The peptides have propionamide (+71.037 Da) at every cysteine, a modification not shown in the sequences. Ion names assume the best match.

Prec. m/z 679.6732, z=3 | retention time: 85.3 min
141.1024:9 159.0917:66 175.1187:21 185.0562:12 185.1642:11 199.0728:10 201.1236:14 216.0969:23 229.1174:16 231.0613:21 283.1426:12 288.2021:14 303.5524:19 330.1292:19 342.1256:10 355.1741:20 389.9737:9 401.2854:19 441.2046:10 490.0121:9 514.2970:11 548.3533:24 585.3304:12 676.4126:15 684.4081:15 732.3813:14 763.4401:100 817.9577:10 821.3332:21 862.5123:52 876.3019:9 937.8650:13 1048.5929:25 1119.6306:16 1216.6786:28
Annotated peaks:
- 175.12: y(1)+ +R
- 288.20: y(2)+ +L
- 401.29: y(3)+ +L
- 548.35: y(4)+ +F
- 676.41: y(5)+ +Q
- 763.44: y(6)+ +S
- 862.51: y(7)+ +V
- 1048.59: y(8)+ +W
- 1119.63: y(9)+ +A
- 1216.68: y(10)+ +P
- 231.06: b(2)+ +DD
- 330.13: b(3)+ +V
- 821.33: b(7)+
- 201.12: int VE-CO
- 216.10: int SQ
- 229.12: int VE
- 355.17: int PAW
- 159.09: imm(W)
Possible identities:
- DDVESQFPAWVSQFLLR (very strong)
Modifications: none | Explained intensity: 73% | Source protein: Sad1 and UNC84 domain containing 2 (SUN2, F6PTU3) | Protein's organism: Bos taurus

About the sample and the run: Organism: Bos taurus. Sample details: strain: German Holstein; material: kidney cortex and medulla; medium: total mixed ration, 15% crude protein. The protease here was trypsin. Which instrument? Q Exactive HF.